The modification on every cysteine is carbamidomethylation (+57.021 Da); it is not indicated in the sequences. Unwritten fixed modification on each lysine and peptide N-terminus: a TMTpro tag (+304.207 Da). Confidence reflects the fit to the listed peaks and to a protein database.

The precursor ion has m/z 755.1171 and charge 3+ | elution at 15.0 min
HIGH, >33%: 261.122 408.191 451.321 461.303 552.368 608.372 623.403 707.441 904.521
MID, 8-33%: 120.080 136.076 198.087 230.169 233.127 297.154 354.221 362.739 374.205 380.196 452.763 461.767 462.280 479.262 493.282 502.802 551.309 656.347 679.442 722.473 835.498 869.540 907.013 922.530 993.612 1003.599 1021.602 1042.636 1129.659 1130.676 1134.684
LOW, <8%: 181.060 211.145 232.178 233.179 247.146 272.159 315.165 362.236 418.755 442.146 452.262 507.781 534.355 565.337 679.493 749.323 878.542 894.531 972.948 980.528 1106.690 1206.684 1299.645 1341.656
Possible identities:
* GVFVQSVLPYFVATK | 99%
Molecular formula: C97[13C]14H173N19[15N]4O26
Calculated monoisotopic mass: 2262.3273 Da
Share of listed intensity explained: 70%
Backbone bonds with an ion: 13 of 14
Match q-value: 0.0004
Protein: Very-long-chain 3-oxoacyl-CoA reductase (HSD17B12, Q53GQ0)
Protein's organism: Homo sapiens
Neutral mass: 2262.329 Da
Residues the ladder does not order: P9-Y10
Annotation: 451.32 (y1 +K); 552.37 (y2 +T); 623.40 (y3 +A); 722.47 (y4 +V); 869.54 (y5 +F); 1129.66 (y7 +PY); 565.34 (y7++); 362.24 (b1 +G); 461.30 (b2 +V); 608.37 (b3 +F); 707.44 (b4 +V); 835.50 (b5 +Q); 922.53 (b6 +S); 1021.60 (b7 +V); 1134.68 (b8 +L); 534.36 (y2-H2O); 904.52 (b6-H2O); 1003.60 (b7-H2O); 679.44 (a4); 894.53 (a6); 993.61 (a7); 1106.69 (a8); 211.15 (LP internal); 233.13 (PY-CO internal); 247.15 (VF internal); 261.12 (PY internal); 272.16 (VAT internal); 297.15 (VQS-H2O internal); 315.17 (VQS internal); 374.21 (LPY internal); 408.19 (PYF internal); 120.08 (imm. F); 136.08 (imm. Y)

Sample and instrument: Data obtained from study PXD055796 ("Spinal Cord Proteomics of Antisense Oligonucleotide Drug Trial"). Sample species: Homo sapiens. The sample: run type: fraction series; material: spinal cord tissue; extract: high-pH reversed-phase peptide fraction; fraction: 57. The proteins were cleaved with trypsin. Spectra were recorded on Orbitrap Astral using HCD fragmentation.